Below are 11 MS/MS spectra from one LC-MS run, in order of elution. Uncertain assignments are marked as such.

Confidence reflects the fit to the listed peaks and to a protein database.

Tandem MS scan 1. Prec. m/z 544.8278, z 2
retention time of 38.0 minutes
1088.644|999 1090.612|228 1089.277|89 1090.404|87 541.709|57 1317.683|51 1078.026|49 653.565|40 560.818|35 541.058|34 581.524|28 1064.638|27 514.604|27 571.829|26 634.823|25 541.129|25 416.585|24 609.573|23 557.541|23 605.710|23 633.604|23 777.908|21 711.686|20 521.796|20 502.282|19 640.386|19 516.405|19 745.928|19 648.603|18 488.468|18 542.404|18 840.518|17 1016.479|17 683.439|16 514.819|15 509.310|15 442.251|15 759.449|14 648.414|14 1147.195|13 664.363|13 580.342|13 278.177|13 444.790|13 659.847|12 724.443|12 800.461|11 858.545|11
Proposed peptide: no confident match
Observed mass: 1087.641 Da

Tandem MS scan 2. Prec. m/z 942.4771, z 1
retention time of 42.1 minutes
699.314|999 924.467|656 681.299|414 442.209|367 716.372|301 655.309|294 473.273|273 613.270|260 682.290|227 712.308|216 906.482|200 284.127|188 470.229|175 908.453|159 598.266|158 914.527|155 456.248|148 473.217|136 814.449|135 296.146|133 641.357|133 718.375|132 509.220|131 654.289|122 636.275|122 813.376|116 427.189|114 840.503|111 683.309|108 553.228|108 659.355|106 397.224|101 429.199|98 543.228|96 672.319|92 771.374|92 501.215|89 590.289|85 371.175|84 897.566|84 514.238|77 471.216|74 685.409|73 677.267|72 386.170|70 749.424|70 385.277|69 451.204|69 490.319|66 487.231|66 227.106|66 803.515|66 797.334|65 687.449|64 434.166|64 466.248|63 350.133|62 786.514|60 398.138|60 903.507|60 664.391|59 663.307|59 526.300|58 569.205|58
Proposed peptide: PEGWQTPK 0.95
PTMs: none
Protein match: Small ribosomal subunit protein mS38 (AURKAIP1, Q9NWT8)
Observed mass: 941.470 Da
Residues the ladder does not order: P1-E2, P7-K8
Peaks accounted for:
699.314  b6
924.467  prec-H2O
681.299  b6-H2O
716.372  y6
473.273  y4
682.290  b6-NH3
284.127  b3
598.266  b5
456.248  y4-NH3
473.217  int. GWQT
641.357  y5-H2O
659.355  y5
501.215  int. EGWQ
227.106  b2

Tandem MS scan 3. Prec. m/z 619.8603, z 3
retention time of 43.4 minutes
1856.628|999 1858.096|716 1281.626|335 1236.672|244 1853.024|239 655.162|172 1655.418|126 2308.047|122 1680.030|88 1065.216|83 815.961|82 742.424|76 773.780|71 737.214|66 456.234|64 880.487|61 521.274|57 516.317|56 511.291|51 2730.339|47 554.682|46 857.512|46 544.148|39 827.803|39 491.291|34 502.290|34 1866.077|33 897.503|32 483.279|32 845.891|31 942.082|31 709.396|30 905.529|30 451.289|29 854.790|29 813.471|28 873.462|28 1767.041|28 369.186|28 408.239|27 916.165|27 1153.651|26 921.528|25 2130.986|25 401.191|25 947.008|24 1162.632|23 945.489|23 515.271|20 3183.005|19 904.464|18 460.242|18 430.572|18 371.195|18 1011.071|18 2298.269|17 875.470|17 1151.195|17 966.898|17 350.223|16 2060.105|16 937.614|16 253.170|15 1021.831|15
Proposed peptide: not identified
Observed mass: 1856.559 Da

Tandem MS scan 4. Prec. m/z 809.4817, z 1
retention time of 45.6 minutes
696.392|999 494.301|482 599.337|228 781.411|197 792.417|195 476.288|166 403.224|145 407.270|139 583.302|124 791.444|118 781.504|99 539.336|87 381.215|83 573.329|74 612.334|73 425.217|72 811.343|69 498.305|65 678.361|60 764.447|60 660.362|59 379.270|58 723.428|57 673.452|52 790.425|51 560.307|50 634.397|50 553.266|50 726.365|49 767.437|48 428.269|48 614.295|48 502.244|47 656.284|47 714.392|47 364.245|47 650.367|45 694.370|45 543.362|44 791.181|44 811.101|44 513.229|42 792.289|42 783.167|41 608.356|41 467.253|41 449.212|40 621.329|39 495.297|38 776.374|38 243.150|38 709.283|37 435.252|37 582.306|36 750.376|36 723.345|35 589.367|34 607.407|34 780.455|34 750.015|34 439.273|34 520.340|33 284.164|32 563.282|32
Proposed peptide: IPPVSPSI 0.80; else IPPVSTPV 0.05
More than one peptide fits the precursor and some of the fragments.
Observed mass: 808.474 Da
Peaks accounted for for the first candidate:
696.392  y7
494.301  b5
599.337  y6
476.288  b5-H2O
403.224  y4
407.270  b4
791.444  prec-H2O
381.215  int. PPVS
573.329  b6-H2O
678.361  b7
660.362  b7-H2O
379.270  a4
495.297  b5 13C
284.164  int. PVS

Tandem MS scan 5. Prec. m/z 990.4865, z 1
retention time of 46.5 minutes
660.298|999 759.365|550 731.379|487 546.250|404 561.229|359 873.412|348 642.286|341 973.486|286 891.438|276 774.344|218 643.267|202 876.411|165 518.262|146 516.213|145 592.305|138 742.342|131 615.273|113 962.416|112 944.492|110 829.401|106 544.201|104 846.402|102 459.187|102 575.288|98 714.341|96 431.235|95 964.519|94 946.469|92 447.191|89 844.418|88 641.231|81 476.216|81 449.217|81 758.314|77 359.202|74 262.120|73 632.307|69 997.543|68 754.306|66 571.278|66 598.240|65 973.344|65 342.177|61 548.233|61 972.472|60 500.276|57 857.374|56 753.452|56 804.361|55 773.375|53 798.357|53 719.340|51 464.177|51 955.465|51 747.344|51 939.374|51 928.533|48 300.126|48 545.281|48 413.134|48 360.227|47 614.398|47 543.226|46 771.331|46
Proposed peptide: VPSDFNVNV 0.95
PTMs: none
Protein match: Keratin, type I cytoskeletal 23 (KRT23, Q9C075)
Observed mass: 989.479 Da
Residues the ladder does not order: P2-D4
Peaks accounted for:
660.298  b6
759.365  b7
731.379  a7
546.250  b5
561.229  int. PSDFN
873.412  b8
642.286  b6-H2O
973.486  prec-NH3
891.438  y8
643.267  b6-NH3
518.262  a5
592.305  y5
742.342  b7-NH3
575.288  y5-NH3
447.191  int. PSDF
476.216  int. DFNV
262.120  int. FN
632.307  a6
972.472  prec-H2O
464.177  int. SDFN

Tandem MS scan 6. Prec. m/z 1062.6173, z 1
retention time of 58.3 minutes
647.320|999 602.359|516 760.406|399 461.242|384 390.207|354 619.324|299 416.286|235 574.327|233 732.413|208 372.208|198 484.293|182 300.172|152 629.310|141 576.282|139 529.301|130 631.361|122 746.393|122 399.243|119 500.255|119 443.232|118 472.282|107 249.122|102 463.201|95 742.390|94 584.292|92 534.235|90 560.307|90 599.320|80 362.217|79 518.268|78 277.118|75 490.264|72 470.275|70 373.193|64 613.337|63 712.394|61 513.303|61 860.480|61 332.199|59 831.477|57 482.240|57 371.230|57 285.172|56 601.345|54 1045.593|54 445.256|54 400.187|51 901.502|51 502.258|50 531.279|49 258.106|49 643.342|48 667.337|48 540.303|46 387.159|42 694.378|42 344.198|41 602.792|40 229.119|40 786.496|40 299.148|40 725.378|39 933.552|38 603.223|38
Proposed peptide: EFIAWLVKG 0.95
PTMs: none
Protein match: Pro-glucagon (GCG, P01275)
Observed mass: 1061.610 Da
Residues the ladder does not order: V7-G9
Peaks accounted for:
647.320  b5
602.359  y5
760.406  b6
461.242  b4
390.207  b3
619.324  a5
416.286  y4
732.413  a6
484.293  int. IAWL
300.172  int. WL
629.310  b5-H2O
399.243  int. WLV
443.232  b4-H2O
249.122  a2
742.390  b6-H2O
362.217  a3
277.118  b2
470.275  int. AWLV
332.199  int. FIA
1045.593  prec-NH3
786.496  y7
933.552  y8

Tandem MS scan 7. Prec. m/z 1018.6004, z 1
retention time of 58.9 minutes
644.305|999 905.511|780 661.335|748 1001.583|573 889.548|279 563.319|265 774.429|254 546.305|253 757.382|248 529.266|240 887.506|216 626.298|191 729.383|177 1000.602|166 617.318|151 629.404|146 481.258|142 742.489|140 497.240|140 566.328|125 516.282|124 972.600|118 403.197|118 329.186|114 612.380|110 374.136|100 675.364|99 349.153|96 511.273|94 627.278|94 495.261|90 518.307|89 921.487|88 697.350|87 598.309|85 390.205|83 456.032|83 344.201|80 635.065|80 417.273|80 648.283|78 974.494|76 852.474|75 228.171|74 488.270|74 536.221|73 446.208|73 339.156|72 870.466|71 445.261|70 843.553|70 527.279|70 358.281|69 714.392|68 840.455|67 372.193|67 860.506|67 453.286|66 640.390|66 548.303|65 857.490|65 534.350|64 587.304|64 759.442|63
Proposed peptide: EFIRDILL 0.50; else EFIRDILI 0.50
Leucine and isoleucine cannot be told apart here.
Observed mass: 1017.593 Da
Peaks accounted for for the first candidate:
644.305  b5-NH3
661.335  b5
1001.583  prec-NH3
889.548  y7
774.429  b6
546.305  b4
887.506  b7
1000.602  prec-H2O
629.404  y5
742.489  y6
612.380  y5-NH3
518.307  a4
390.205  b3

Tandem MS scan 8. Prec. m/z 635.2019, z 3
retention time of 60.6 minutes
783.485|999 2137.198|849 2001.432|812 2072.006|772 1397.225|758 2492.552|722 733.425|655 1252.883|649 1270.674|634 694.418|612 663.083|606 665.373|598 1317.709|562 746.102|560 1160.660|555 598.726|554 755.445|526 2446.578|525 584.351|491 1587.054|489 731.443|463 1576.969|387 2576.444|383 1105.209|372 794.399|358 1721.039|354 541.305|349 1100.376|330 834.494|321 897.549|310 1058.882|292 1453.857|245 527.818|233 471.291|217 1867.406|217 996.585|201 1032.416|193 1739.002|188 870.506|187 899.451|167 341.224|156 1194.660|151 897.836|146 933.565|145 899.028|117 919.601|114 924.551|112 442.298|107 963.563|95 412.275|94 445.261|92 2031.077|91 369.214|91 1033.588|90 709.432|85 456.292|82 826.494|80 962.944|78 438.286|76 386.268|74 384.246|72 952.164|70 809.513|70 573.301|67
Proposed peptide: unknown
Observed mass: 1902.584 Da

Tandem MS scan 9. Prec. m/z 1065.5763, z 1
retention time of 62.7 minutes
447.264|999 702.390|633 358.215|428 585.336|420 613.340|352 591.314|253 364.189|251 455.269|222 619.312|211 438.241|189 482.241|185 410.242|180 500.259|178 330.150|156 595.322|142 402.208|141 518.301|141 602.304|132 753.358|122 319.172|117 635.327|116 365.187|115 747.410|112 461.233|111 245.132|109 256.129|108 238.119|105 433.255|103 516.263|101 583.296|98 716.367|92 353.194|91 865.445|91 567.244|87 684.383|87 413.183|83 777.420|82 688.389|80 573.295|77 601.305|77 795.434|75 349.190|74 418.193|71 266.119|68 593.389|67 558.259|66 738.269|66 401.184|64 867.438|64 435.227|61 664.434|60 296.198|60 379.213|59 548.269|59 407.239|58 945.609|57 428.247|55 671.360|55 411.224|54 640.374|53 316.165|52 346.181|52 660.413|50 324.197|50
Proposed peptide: SLYPSAPFLA 0.95
PTMs: none
Protein match: Phospholipase ABHD3 (ABHD3, Q8WU67)
Observed mass: 1064.569 Da
Residues the ladder does not order: S1-L2, P4-S5, F8-A10
Peaks accounted for:
447.264  y4
702.390  y7
358.215  int. PFL
613.340  int. PSAPFL
591.314  a6
364.189  b3
619.312  b6
500.259  int. PSAPF
518.301  y5
365.187  b3 13C
256.129  int. PSA
238.119  int. PSA-H2O
716.367  b7
865.445  y8
684.383  y7-H2O
601.305  b6-H2O
548.269  b5
316.165  int. APF

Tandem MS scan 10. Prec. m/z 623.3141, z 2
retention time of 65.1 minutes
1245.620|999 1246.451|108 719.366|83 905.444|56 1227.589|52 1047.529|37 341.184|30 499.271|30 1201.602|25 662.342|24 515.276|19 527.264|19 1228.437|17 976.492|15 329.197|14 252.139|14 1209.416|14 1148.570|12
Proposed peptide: PTAAWGFWPRG 0.99
PTMs: none
Protein match: Transmembrane protein 19 (TMEM19, Q96HH6)
Observed mass: 1244.614 Da
Residues the ladder does not order: P9-G11
Peaks accounted for:
1245.620  prec
719.366  y6
905.444  y7
1047.529  y9
341.184  b4
499.271  a5
662.342  y5
515.276  y4
527.264  b5
976.492  y8
329.197  y3
252.139  b3-H2O
1148.570  y10

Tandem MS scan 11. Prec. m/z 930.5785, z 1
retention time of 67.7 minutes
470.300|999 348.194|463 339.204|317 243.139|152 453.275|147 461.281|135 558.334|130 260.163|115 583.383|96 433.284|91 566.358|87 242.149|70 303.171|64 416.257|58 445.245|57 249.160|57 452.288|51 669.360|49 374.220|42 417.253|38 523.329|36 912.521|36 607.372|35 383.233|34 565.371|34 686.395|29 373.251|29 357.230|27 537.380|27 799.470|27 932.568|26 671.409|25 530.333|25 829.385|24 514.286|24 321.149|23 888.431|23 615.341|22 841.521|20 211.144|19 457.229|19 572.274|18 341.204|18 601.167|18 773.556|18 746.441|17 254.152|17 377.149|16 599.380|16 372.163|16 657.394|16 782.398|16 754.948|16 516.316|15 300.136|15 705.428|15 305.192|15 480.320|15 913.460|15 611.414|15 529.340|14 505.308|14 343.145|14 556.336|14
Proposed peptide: IAYIPIQI 0.98
PTMs: none
Protein match: Volume-regulated anion channel subunit LRRC8A (LRRC8A, Q8IWT6)
Observed mass: 929.571 Da
Residues the ladder does not order: I1-A2
Peaks accounted for:
470.300  y4
348.194  b3
339.204  int. PIQ
453.275  y4-NH3
461.281  b4
558.334  b5
260.163  y2
583.383  y5
433.284  a4
566.358  y5-NH3
242.149  y2-H2O
445.245  int. AYIP
452.288  y4-H2O
373.251  y3
799.470  b7
671.409  b6
530.333  a5
211.144  int. IP
746.441  y6

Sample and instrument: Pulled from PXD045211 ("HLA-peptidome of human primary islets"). Species: Homo sapiens. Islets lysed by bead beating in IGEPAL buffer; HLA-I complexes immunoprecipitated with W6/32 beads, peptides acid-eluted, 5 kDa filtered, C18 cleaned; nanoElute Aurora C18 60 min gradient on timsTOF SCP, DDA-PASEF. Protease treatment was omitted before the peptides were measured. Run on timsTOF SCP.